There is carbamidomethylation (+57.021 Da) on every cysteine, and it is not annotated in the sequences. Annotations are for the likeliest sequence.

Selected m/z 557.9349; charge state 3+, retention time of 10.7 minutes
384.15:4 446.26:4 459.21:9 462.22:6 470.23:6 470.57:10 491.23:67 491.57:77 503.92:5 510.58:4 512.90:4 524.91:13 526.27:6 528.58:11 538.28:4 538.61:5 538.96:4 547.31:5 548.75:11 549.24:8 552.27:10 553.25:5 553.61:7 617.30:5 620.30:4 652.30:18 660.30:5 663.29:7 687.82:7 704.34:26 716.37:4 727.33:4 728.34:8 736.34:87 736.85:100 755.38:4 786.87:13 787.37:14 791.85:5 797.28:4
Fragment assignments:
446.26	y4
547.31	y5
652.30	y11++
687.82	y12++
736.34	y13++
491.23	y13+++
786.87	y14++
524.91	y14+++
620.30	y11-CH4SO++
704.34	y13-CH4SO++
727.33	y13-H2O++
491.57	y13+++ isotope
736.85	y13++ isotope
787.37	y14++ isotope
Possible identities:
1. VTPAHDM(+15.99)NDKTLGEK | very high
Modifications: oxidation on M7
Elemental formula: C69H114N20O26S
Theoretical neutral mass: 1670.7934 Da
Mass error: -6.3 ppm
Bonds covered: 6 of 14

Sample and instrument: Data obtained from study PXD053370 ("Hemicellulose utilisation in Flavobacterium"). The specimen is from Flavobacterium sp. F52. Sample details: strain: DSM2064 (UW101); material: whole cells; medium: minimal A medium with glucose. Peptides were generated by digestion with trypsin. Instrument used: Orbitrap Fusion.